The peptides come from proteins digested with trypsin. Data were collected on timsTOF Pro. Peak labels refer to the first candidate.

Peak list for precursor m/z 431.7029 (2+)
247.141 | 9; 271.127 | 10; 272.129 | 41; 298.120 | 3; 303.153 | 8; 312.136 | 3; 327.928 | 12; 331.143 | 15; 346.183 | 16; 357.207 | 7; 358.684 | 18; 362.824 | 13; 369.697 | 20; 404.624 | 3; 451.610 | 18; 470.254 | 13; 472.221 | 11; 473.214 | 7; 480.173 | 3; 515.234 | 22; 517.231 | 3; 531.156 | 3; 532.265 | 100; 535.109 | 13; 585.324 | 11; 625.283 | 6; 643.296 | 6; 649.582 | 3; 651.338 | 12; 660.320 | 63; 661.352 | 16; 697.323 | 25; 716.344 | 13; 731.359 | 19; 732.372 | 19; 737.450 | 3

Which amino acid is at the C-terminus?
It is arginine (R).

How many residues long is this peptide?
7 amino acid residues.

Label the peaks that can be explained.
{"y3 +GNR": 346.183, "y4 +W": 532.265, "y5 +Q": 660.320, "y6 +A": 731.359, "b3 +MAQ": 331.143, "y4-NH3": 515.234, "y5-NH3": 643.296, "a3": 303.153}

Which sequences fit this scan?
MAQWGNR
Estimated probability: 0.98

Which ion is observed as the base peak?
That peak, m/z 532.265, is y4: the last 4 residues (WGNR), charge 1+.

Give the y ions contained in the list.
y3, y4, y5 and y6.

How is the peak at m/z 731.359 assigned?
The peak at m/z 731.359 is the ion y6, which here means the last 6 residues (AQWGNR), charge 1+.

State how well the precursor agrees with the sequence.
Calculated m/z 431.7031 implies an error of -0.4 ppm.